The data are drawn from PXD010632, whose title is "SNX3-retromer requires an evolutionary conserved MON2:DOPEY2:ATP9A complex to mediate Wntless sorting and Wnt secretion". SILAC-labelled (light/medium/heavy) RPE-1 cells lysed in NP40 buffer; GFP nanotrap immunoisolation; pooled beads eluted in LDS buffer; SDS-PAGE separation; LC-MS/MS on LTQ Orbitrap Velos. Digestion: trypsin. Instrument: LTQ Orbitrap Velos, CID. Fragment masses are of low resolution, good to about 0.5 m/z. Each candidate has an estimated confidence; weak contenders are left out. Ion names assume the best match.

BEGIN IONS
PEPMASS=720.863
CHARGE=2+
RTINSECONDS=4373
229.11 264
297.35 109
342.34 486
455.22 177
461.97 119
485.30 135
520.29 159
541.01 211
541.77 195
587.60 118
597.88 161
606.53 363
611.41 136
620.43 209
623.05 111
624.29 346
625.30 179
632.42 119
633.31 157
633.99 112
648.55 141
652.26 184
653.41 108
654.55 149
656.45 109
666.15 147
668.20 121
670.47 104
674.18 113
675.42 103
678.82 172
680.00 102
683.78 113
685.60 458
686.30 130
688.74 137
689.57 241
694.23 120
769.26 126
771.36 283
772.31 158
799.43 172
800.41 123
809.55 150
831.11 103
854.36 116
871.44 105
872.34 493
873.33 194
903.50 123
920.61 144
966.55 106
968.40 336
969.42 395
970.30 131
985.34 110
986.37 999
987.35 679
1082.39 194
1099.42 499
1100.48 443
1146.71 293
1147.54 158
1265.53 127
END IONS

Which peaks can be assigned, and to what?
624.29: y5, 771.36: y6 +M[Oxidation], 872.34: y7 +T, 986.37: y8 +N, 1099.42: y9 +L, 606.53: y10++ +L, 229.11: b2 +DL, 342.34: b3 +L, 455.22: b4 +L, 670.47: b6 +NT, 854.36: y7-H2O, 969.42: y8-NH3, 652.26: b6-H2O, 799.43: b7-H2O, 625.30: y5 M+1, 772.31: y6 M+1, 873.33: y7 M+1, 970.30: y8-NH3 M+1, 987.35: y8 M+1

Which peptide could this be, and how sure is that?
DLLLNTM[Oxidation]SQEEK[Label:2H(4)] - 0.99

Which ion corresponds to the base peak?
m/z 986.37 represents y8, namely the last 8 residues (NTMSQEEK), charge 1+.

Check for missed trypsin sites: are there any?
Missed cleavages: none.